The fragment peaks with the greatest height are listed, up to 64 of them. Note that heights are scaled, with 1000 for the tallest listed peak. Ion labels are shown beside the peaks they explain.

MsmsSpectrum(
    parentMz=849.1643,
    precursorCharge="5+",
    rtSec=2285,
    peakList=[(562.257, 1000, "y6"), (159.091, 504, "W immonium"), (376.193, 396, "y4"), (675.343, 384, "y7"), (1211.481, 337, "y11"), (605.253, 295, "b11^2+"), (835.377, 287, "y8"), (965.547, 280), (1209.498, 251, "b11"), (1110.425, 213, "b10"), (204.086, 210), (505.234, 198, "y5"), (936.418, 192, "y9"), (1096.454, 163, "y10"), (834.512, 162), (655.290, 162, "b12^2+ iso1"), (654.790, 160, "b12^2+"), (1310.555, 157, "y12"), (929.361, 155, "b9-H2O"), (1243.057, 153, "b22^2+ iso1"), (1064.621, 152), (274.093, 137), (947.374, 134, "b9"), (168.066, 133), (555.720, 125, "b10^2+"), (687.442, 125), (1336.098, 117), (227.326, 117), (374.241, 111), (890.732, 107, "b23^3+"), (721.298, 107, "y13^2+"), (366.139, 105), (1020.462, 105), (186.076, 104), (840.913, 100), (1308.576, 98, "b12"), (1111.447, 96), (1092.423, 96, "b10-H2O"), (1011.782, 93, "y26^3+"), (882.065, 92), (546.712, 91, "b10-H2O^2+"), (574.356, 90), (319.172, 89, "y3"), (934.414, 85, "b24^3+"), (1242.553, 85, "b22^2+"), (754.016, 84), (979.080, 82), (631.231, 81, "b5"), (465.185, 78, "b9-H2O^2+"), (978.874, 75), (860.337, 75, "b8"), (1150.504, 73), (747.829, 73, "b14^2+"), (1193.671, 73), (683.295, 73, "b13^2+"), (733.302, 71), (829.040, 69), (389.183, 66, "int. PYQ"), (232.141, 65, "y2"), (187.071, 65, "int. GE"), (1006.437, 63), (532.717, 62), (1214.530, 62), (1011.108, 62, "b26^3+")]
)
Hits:
1. C(cam)FDHAAGTSYVVGETWEKPYQGWMMVDC(cam)TC(cam)LGEGSGR - 0.99
Mods: carbamidomethylation on C1, carbamidomethylation on C28 and carbamidomethylation on C30
Molecular formula: C182H265N49O59S5
Mass error: +0.1 ppm
Explained intensity: 70%
Backbone bonds with an ion: 22 of 36
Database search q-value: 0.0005
Neutral mass: 4240.785 Da
Order not shown by the fragments: C1-A5, A6-T8, T15-G22, G36-R37

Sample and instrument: The digesting enzyme was trypsin. Fragmentation: HCD.